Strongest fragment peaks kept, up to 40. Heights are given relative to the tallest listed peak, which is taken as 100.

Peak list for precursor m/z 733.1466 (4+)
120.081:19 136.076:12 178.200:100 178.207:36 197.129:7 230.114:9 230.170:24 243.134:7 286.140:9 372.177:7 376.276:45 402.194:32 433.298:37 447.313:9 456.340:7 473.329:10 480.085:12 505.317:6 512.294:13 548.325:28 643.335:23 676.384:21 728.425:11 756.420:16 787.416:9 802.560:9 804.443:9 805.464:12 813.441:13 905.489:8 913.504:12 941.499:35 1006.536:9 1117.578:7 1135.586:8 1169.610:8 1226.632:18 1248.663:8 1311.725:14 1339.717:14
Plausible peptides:
1. RVQQMIGQIDGLITQLETTQQDGK(tmt) | 99%
Chemical formula: C121[13C]4H214N35[15N]O42S
Theoretical neutral mass: 2928.5542 Da
Mass error: +1.1 ppm
Share of listed intensity explained: 63%
Backbone bonds with an ion: 17 of 23
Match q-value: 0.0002
Protein match: Mitochondrial proton/calcium exchanger protein (Letm1, Q9Z2I0)
Measured neutral mass: 2928.557 Da
Order not fixed by the main ion series: R1-Q4, I9-D10, I13-Q15
Ion assignments: 376.276 is y1 | 433.298 is y2 | 548.325 is y3 | 676.384 is y4 | 804.443 is y5 | 905.489 is y6 | 1006.536 is y7 | 1135.586 is y8 | 1248.663 is y9 | 512.294 is b4 | 643.335 is b5 | 756.420 is b6 | 813.441 is b7 | 941.499 is b8 | 1169.610 is b10 | 1226.632 is b11 | 1339.717 is b12 | 787.416 is y5-17 | 1117.578 is y8-18 | 120.081 is b2-17^2 | 728.425 is a6 | 913.504 is a8 | 1311.725 is a12 | 230.114 is int(TQ) | 243.134 is int(LE) | 286.140 is int(IDG) | 230.170 is intact tag

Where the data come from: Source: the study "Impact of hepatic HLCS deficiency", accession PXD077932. Sample species: Mus musculus. The sample: run type: fraction series; material: liver; genotype: Hlcs floxed; time: 24 h fasted; tmt mix: eGFP-injected control and iCre-injected Hlcs liver knockout; fraction: 2. Proteins were proteolysed with trypsin. MS2 spectra: HCD, acquired on Orbitrap Fusion Lumos.